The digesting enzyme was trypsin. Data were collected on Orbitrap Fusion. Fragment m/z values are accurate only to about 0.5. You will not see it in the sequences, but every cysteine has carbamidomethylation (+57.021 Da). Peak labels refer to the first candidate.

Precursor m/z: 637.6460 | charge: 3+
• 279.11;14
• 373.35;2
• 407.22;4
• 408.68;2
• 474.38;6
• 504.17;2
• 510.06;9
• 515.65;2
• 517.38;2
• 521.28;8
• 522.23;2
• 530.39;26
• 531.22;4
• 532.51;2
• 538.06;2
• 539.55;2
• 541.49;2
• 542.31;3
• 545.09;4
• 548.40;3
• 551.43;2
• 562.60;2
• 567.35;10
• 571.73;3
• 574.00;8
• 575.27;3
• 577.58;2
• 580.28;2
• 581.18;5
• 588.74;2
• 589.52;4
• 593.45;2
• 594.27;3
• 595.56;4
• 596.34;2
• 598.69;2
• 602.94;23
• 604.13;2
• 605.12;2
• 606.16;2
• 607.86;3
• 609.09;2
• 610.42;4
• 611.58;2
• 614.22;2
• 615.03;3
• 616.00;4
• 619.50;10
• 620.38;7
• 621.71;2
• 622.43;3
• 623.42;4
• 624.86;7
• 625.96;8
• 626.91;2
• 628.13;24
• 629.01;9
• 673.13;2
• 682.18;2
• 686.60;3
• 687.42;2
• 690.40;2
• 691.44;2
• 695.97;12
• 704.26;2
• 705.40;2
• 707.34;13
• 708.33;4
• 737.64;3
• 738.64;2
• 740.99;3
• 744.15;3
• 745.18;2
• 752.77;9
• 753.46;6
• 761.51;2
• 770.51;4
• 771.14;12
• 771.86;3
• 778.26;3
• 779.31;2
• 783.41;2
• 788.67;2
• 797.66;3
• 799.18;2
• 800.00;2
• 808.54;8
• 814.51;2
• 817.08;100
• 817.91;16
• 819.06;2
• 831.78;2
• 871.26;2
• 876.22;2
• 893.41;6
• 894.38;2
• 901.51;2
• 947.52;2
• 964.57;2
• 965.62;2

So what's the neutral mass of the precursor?
The expression (m/z − 1.00728) × 3 evaluates to 1909.916 Da.

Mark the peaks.
279.11: y2; 407.22: y3; 510.06: b11++; 521.28: y4; 522.23: y4 isotope; 567.35: b12++; 602.94: b13++; 695.97: b14++; 707.34: y5; 708.33: y5 isotope; 752.77: b15++; 817.08: b16++; 893.41: y7; 894.38: y7 isotope

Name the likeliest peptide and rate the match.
{"GAPHPASVVMADAWNKPY": "confident, 99%"}

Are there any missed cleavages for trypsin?
There are none.

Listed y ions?
y2, y3, y4, y5 and y7.

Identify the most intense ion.
Ion: b16++. m/z: 817.08. Corresponds to the first 16 residues (GAPHPASVVMADAWNK), charge 2+.